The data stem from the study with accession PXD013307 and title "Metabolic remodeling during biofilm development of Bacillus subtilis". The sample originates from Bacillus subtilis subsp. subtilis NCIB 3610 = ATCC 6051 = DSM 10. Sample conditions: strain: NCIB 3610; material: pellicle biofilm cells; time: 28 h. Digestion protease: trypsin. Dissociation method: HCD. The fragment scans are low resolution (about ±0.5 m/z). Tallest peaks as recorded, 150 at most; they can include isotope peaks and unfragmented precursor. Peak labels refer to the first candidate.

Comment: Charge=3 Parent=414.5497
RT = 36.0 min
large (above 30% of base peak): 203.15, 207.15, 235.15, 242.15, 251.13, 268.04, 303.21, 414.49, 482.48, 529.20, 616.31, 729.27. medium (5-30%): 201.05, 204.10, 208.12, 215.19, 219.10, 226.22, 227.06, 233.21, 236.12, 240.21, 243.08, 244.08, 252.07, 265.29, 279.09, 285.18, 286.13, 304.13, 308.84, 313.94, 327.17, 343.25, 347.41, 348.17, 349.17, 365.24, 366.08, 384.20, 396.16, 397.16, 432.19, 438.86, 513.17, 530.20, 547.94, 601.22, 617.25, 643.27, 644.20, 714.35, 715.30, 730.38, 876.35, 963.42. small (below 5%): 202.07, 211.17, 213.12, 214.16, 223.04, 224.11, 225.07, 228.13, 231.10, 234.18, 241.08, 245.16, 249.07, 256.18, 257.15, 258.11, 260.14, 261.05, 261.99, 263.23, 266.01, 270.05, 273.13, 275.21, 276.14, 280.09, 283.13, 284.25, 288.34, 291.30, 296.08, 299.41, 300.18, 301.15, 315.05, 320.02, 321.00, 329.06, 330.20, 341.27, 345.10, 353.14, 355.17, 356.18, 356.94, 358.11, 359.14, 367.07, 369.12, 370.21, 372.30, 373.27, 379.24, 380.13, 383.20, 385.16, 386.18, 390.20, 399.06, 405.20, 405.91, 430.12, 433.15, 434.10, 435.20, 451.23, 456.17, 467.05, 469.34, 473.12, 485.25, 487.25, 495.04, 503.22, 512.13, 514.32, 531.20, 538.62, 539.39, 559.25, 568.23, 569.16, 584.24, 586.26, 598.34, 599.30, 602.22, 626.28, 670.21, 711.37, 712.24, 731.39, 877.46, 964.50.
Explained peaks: y2 303.21, y3 432.19, y4 529.20, y4++ 265.29, y5 616.31, y5++ 308.84, y6 729.27, y6++ 365.24, y7 876.35, y7++ 438.86, y8++ 482.48, y9++ 547.94, b2 279.09, b3 366.08, b4 513.17, b5 626.28, y2-H2O 285.18, a2 251.13, b6-H2O++ or b3-H2O 348.17, b3 iso1 367.07, y3 iso1 433.15, b4 iso1 514.32, y4 iso1 530.20, y5 iso1 617.25, y6 iso1 730.38, y7 iso1 877.46
Proposed peptide: FMSFISPEKR [secure]
Molecular formula: C57H88N14O15S | Error: -0.1 ppm | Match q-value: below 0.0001 | From protein: 4'-phosphopantetheinyl transferase Sfp (sfp, P39135) | Residues: 20-29 | Precursor neutral mass: 1240.627 Da